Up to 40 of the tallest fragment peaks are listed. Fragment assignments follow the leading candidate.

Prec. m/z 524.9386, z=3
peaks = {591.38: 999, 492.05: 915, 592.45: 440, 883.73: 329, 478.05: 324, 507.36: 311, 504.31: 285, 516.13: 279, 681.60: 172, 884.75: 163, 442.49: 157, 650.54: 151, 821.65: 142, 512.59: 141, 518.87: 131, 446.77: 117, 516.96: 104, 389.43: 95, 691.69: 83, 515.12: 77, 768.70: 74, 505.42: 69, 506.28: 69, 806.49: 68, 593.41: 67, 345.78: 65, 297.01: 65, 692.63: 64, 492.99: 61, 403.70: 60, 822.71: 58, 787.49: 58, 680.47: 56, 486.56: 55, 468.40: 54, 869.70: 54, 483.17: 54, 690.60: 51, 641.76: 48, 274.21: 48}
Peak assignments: y2+ 274.21; y3+ 389.43; b8++ 442.49; y8++ 446.77; y4-H2O+ 486.56; b9++ 492.05; y4+ 504.31; y4+ M+1 505.42; y5+ 591.38; y5+ M+1 592.45; b12++ 650.54; b6+ 681.60; y6+ 690.60; b7+ 768.70; y7-H2O+ 787.49; b8+ 883.73; b8+ M+1 884.75
Interpretation: LLHFAVSDVSDDVR (near certain)
Mods: none | Chemical formula: C69H109N19O23 | Calculated monoisotopic mass: 1571.7944 Da | Backbone bonds with an ion: 7 of 13 | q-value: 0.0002 | Neutral mass: 1571.794 Da | Stretches of unproven order: L1-V6, V13-R14

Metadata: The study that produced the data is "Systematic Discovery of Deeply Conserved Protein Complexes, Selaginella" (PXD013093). Organism: Selaginella moellendorffii. Sample details: run type: fraction series; material: green tissue; extract: native protein extract, size exclusion chromatography; fraction: SEC fraction 03. The protease used was trypsin. These spectra were measured on Orbitrap Fusion Lumos. Fragment masses are of low resolution, good to about 0.5 m/z.